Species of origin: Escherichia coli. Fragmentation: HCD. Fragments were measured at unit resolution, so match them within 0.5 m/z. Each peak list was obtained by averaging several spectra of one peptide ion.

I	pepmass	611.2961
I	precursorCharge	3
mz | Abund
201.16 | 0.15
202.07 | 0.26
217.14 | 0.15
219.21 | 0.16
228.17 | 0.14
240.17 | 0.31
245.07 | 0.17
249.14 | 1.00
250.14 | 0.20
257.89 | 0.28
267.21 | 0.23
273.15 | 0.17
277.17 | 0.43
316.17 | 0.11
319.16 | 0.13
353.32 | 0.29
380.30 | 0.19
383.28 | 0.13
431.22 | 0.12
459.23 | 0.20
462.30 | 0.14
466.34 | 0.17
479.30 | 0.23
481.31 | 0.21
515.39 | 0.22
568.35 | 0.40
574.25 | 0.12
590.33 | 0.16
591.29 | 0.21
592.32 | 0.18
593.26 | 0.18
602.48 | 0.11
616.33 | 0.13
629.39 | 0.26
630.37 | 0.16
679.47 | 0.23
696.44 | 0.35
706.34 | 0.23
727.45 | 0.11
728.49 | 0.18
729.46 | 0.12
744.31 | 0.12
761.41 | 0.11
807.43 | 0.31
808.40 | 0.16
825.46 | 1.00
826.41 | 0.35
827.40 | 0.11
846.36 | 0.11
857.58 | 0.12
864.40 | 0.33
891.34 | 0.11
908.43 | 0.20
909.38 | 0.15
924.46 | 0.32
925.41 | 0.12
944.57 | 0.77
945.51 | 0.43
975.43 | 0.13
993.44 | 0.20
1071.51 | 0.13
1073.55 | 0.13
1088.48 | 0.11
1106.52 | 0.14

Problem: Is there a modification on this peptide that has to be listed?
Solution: Yes, specifically a heavy SILAC label on L15.

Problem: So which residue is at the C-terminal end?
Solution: It is lysine (K).

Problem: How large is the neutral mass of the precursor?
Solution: Neutral mass: 1830.866 Da; formula: (m/z − 1.00728) × 3.

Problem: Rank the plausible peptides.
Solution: SGGAWMGNFVEQSTL[Label:13C(6)]NK
Conf.: 99%

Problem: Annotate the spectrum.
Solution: 380.30 (y3); 481.31 (y4); 568.35 (y5); 696.44 (y6); 825.46 (y7); 924.46 (y8); 1071.51 (y9); 593.26 (y10^2); 202.07 (b3); 273.15 (b4); 459.23 (b5); 590.33 (b6); 761.41 (b8); 908.43 (b9); 431.22 (a5); 826.41 (y7 isotope); 925.41 (y8 isotope)

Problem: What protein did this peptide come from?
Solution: Dipeptidyl carboxypeptidase (dcp, P24171), residues 422 to 438.

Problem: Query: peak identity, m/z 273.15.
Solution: m/z 273.15 is identified as b4, representing the first 4 residues (SGGA), charge 1+.

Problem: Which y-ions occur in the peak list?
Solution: y3, y4, y5, y6, y7, y8, y9 and y10.